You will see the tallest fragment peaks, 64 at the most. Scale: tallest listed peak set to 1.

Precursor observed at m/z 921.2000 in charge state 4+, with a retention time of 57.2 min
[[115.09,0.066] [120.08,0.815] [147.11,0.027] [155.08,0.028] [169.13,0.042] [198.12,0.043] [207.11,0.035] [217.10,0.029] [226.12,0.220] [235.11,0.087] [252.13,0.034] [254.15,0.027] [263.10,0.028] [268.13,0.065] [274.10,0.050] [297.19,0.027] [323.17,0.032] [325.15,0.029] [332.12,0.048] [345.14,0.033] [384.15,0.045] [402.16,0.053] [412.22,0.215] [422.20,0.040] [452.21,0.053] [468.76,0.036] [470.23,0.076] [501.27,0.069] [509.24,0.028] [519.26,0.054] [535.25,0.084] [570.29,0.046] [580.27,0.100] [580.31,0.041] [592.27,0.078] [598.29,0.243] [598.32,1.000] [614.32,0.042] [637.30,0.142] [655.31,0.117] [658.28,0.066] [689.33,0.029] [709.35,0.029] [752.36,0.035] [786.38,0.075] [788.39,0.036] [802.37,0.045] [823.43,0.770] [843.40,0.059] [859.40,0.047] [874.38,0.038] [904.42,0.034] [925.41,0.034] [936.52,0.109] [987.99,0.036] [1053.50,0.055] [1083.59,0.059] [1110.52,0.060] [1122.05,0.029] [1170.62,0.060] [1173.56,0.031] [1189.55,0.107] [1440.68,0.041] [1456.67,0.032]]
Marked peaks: y1 +K = 147.11, y4 +PQE = 501.27, y5 +P = 598.32, y7 +PQ = 823.43, y7^2 = 412.22, y8 +L = 936.52, y8^2 = 468.76, y9 +F = 1083.59, y10 +S = 1170.62, y18^2 = 987.99, b3 +TGD = 274.10, b4 +A = 345.14, b5 +G = 402.16, b7 +PV = 598.29, b8 +G = 655.31, b9 +P = 752.36, b14 = 1189.55, b17 +PPG = 1440.68, y5-H2O = 580.31, y6-NH3 = 709.35, b5-H2O = 384.15, b7-H2O = 580.27, b8-H2O = 637.30, b11-H2O = 904.42, a7 = 570.29, GP internal = 155.08, PQ-CO internal = 198.12, FS-CO internal = 207.11, FS-H2O internal = 217.10, PQ internal = 226.12, FS internal = 235.11, GPP internal = 252.13, GPV internal = 254.15, FD internal = 263.10, GPP[Oxidation] internal = 268.13, PQP internal = 323.17, GPP[Oxidation]G internal = 325.15, P[Oxidation]GPPG internal = 422.20, PPQE internal = 452.21, P[Oxidation]GPPSG internal = 509.24, PP[Oxidation]GPPG internal = 519.26, PP[Oxidation]GPP[Oxidation]G internal = 535.25, immonium F = 120.08
Top candidate: TGDAGPVGPP[Oxidation]GPP[Oxidation]GPPGPP[Oxidation]GPPSGGFDFSFLPQPPQEK (0.15); alternatively TGDAGPVGPP[Oxidation]GPP[Oxidation]GPP[Oxidation]GPPGPPSGGFDFSFLPQPPQEK (0.10); alternatively TGDAGPVGPP[Oxidation]GPPGPP[Oxidation]GPP[Oxidation]GPPSGGFDFSFLPQPPQEK (0.10); alternatively something else (0.65)
The peaks do not settle the modification site.
Neutral mass: 3680.771 Da

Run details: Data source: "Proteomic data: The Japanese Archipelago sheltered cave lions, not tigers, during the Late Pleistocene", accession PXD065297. Conditions of this sample: organism: Panthera tigris; material: bone; setting: modern museum specimen; extract: ammonium bicarbonate extraction, trypsin digestion. Digestion of the proteins employed trypsin. Fragmentation: HCD; instrument: Orbitrap Exploris 480.